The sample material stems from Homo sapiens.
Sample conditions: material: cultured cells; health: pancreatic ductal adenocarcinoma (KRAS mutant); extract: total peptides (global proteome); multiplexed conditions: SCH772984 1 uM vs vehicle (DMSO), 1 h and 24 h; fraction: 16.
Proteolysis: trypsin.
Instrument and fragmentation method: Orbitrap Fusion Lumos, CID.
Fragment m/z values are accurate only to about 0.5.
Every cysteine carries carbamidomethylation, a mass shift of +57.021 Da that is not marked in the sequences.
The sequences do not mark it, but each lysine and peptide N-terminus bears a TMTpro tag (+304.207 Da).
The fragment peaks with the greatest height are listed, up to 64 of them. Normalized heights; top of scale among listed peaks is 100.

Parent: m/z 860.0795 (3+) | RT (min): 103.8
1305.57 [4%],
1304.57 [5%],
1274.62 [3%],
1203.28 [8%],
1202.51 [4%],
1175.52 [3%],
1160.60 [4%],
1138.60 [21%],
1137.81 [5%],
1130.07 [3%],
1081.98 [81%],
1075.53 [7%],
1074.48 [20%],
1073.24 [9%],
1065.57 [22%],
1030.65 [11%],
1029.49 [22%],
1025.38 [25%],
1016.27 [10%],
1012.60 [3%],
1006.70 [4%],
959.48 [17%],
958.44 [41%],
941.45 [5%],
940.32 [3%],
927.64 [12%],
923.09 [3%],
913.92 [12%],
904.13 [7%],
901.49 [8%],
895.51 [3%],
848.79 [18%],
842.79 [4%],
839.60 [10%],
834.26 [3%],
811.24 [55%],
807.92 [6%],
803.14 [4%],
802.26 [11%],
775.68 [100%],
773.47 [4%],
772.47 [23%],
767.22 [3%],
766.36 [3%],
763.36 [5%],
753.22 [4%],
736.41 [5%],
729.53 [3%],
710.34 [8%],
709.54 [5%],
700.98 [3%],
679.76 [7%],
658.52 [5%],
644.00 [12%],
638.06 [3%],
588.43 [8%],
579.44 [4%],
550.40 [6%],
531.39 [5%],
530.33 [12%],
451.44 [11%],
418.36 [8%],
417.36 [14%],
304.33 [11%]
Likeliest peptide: LCYDAFTENMAGENQLLER
ID confidence: very strong
Modifications: only the fixed ones
Chemical formula: C104[13C]7H173N27[15N]2O37S2
Calculated mass: 2577.2164 Da
Precursor mass error: +0.1 ppm
Backbone bonds with an ion: 13 of 18
From protein: DNA-dependent protein kinase catalytic subunit (PRKDC, P78527)
Peaks accounted for:
y2: 304.33
y3: 417.36
y7^2+: 451.44
y4: 530.33
y4 isotope: 531.39
a2: 550.40
b7^2+: 588.43
y11^2+: 638.06
y5: 658.52
b9-H2O^2+: 700.98
y6: 772.47
y6 isotope: 773.47
b10^2+: 775.68
b11^2+: 811.24
b12^2+: 839.60
y7: 901.49
b13^2+: 904.13
b5: 927.64
y8-NH3: 941.45
y8: 958.44
y8 isotope: 959.48
b15-H2O^2+: 1016.27
b15^2+: 1025.38
y9: 1029.49
y9 isotope: 1030.65
b6: 1074.48
b6 isotope: 1075.53
b16^2+: 1081.98
y10: 1160.60
b7: 1175.52
y11: 1274.62
b8: 1304.57
b8 isotope: 1305.57